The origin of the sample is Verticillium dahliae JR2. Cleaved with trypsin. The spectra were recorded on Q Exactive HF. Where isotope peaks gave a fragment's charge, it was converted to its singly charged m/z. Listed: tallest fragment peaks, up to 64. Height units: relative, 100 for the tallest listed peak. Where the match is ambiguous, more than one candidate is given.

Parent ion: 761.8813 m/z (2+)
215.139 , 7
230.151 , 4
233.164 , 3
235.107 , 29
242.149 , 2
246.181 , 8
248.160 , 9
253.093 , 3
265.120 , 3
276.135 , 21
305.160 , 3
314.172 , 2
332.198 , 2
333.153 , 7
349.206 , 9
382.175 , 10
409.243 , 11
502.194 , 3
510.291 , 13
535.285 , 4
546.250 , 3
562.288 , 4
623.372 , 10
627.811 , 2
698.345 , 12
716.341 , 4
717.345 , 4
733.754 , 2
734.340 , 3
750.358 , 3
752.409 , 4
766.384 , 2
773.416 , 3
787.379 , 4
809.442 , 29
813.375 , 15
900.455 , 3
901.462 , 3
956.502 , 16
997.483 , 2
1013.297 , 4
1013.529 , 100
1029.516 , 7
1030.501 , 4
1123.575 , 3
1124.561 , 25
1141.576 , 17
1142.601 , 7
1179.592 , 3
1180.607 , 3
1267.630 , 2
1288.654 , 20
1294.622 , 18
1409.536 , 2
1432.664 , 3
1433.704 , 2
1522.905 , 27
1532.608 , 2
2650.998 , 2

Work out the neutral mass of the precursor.
M = (m/z − 1.00728) × 2 = 1521.748 Da.

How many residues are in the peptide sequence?
It has 13 residues.

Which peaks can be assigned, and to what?
1013.529 is y9; 809.442 is y7; 235.107 is b2; 1124.561 is y10-NH3; 276.135 is FQ internal; 1288.654 is y11; 1141.576 is y10; 956.502 is y8; 510.291 is y4; 409.243 is y3; 623.372 is y5; 382.175 is b3; 246.181 is y2; 215.139 is IT internal; 333.153 is FQG internal; 562.288 is y10-H2O 2+; 1123.575 is y10-H2O

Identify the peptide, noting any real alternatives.
- SFFQGFGEITYVK - 99%

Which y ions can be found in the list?
y2, y3, y4, y5, y7, y8, y9, y10 and y11.

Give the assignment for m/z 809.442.
The annotation at m/z 809.442 is y7, which stands for the last 7 residues (GEITYVK), charge 1+.

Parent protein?
RRM domain-containing protein (BJF96_g6389, A0AA44WGF2), residues 302 to 314 (shared; other genes: 1).

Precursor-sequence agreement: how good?
The expected m/z is 761.8825, making the error -1.5 ppm.